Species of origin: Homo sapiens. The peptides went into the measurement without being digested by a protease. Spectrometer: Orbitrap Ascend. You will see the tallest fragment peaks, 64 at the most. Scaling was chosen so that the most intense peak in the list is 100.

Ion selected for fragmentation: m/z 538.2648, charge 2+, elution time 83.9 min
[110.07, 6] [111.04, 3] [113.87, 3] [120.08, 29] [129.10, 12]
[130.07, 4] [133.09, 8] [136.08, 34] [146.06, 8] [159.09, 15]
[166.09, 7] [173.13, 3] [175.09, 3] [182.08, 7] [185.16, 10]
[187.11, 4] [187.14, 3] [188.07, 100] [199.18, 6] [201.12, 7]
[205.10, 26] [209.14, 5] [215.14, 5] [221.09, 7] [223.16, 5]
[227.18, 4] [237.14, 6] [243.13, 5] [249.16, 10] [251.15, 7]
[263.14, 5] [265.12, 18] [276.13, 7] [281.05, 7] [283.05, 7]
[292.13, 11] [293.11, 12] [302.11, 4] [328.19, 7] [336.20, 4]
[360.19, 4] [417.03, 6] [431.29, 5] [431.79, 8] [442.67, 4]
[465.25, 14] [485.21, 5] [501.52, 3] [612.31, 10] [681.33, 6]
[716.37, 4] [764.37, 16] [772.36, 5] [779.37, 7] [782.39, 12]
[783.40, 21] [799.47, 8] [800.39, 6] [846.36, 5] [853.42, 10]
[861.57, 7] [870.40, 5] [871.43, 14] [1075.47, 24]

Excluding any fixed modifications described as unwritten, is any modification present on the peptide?
No, there is none to report.

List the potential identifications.
HVVEFSTAW [0.99]

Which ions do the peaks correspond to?
120.08 -> Imm-F; 205.10 -> y(1); 159.09 -> Imm-W; 465.25 -> b(4); 871.43 -> b(8); 782.39 -> b(7)-H2O; 853.42 -> b(8)-H2O; 612.31 -> b(5); 328.19 -> int(VVE); 276.13 -> y(2); 237.14 -> b(2); 681.33 -> b(6)-H2O; 110.07 -> Imm-H; 800.39 -> b(7); 209.14 -> a(2); 336.20 -> b(3)

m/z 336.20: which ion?
The ion observed at m/z 336.20 is b(3). It represents the first 3 residues (HVV), charge 1+.

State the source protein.
Endonuclease 8-like 2 (NEIL2, Q969S2), residues 263 to 271.

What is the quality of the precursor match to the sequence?
The m/z calculates to 538.2640, so the error is +1.5 ppm.